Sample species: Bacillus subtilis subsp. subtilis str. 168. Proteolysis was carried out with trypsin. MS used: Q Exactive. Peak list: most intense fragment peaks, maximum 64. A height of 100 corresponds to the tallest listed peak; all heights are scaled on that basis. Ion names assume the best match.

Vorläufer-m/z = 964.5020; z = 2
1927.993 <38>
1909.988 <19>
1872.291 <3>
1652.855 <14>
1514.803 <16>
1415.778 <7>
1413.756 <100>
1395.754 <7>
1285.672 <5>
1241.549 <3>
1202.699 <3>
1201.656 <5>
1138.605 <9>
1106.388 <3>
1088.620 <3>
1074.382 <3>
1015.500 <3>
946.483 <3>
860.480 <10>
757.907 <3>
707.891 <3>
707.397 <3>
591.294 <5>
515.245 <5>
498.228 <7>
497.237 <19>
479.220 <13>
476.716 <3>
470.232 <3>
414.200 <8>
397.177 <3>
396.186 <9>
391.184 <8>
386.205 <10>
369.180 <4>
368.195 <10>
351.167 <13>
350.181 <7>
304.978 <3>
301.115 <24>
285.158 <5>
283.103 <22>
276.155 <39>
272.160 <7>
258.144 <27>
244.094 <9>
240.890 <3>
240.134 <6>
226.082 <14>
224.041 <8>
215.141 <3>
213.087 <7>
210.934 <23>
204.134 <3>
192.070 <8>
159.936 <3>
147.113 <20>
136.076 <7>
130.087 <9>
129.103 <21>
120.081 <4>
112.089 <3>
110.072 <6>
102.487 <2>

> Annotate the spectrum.
129.103 (y1-H2O) | 130.087 (y1-NH3) | 147.113 (y1) | 213.087 (int PD) | 215.141 (int LT) | 226.082 (b2-H2O) | 244.094 (b2) | 258.144 (y2-H2O) | 272.160 (int GLT) | 276.155 (y2) | 283.103 (b3-H2O) | 285.158 (int NGL) | 301.115 (b3) | 386.205 (a4) | 391.184 (y3) | 396.186 (b4-H2O) | 397.177 (b4-NH3) | 414.200 (b4) | 497.237 (b5-H2O) | 498.228 (b5-NH3) | 515.245 (b5) | 591.294 (y5) | 707.397 (y12(2+)) | 757.907 (y13(2+)) | 860.480 (y7) | 1201.656 (y10) | 1395.754 (y12-H2O) | 1413.756 (y12) | 1514.803 (y13) | 1652.855 (b15) | 1927.993 (precursor)

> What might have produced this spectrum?
ENGLTPDIIDRLSLDEK
Posterior probability: 0.99
Runners-up: none in contention

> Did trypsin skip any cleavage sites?
1 found, after R11.

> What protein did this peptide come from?
Gamma-glutamyl phosphate reductase (proA, P39821), residues 57 to 73.